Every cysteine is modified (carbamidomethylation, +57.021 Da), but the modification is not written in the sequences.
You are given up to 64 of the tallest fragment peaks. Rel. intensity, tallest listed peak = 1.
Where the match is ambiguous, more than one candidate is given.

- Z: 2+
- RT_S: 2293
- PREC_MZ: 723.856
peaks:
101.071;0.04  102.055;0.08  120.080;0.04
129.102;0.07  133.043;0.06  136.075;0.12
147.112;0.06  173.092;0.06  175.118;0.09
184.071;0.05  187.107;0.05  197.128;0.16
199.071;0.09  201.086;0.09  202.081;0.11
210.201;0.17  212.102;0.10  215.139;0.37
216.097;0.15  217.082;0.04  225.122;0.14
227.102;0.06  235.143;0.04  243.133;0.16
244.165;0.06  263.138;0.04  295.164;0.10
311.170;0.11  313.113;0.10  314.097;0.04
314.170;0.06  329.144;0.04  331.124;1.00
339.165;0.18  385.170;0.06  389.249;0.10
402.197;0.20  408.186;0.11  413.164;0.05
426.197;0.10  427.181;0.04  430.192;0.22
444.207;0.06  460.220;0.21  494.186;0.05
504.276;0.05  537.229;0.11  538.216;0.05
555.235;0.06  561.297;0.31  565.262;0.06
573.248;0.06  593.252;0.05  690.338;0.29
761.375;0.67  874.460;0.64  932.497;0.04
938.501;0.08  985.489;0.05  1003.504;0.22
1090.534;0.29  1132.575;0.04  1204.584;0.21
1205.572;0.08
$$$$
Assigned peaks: a1 102.055 | int(AE-28) 173.092 | y1 175.118 | int(NS-18) 184.071 | int(SE-18) 199.071 | int(AE) 201.086 | int(NS) 202.081 | a2 215.139 | int(SE) 217.082 | b2-18 225.122 | b2 243.133 | int(NSE-18) 313.113 | int(ELA) 314.170 | int(NSE) 331.124 | b3-18 339.165 | y3 389.249 | b4-18 426.197 | b4-17 427.181 | b4 444.207 | y4 504.276 | b5-18 555.235 | y5 561.297 | b5 573.248 | y6 690.338 | y7 761.375 | y8 874.460 | y9-18 985.489 | y9 1003.504 | y10 1090.534 | y11 1204.584
Peptide call: ELNSELAEGDITR
Probability correct: 99%
Modified residues: none
Formula: C59H99N17O25
Theoretical neutral mass: 1445.6998 Da
Intensity explained: 66%
Source protein: Disco-interacting protein 2-like (LOC116290062, A0A6P8HBB4)
Protein positions: 78-90
Precursor neutral mass: 1445.697 Da
Order taken from the database: E1-L2, I11-T12

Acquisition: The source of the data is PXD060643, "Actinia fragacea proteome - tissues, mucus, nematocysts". Sample species: Actinia fragacea. Sample details: extract: SDT buffer protein extract, trypsin digest. The sample was digested using trypsin. Measured on Q Exactive HF.